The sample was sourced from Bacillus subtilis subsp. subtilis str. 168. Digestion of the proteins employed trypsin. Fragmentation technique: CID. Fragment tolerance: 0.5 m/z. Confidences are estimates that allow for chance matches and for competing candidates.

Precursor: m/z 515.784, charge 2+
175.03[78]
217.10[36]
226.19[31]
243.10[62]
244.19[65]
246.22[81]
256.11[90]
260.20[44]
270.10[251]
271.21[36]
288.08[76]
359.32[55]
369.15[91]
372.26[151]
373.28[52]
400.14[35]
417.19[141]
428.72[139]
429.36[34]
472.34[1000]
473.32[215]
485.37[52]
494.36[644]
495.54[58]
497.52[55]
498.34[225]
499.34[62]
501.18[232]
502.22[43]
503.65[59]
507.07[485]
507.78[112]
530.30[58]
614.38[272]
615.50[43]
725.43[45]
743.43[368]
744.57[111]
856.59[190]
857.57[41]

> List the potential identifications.
[+43.0058]-MIEIEKPK - 85%

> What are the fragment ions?
244.19 (y(2)+) | 372.26 (y(3)+) | 501.18 (y(4)+) | 614.38 (y(5)+) | 743.43 (y(6)+) | 856.59 (y(7)+) | 428.72 (y(7)++) | 175.03 (b(1)+) | 288.08 (b(2)+) | 417.19 (b(3)+) | 530.30 (b(4)+) | 226.19 (y(2)-H2O+) | 725.43 (y(6)-H2O+) | 270.10 (b(2)-H2O+) | 400.14 (b(3)-NH3+) | 260.20 (a(2)+) | 507.07 (prec-H2O++) | 373.28 (y(3)+ isotope) | 615.50 (y(5)+ isotope) | 744.57 (y(6)+ isotope) | 857.57 (y(7)+ isotope)

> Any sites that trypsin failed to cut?
No missed cleavages.

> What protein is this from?
DNA-directed RNA polymerase subunit alpha (rpoA, P20429), residues 1 to 8.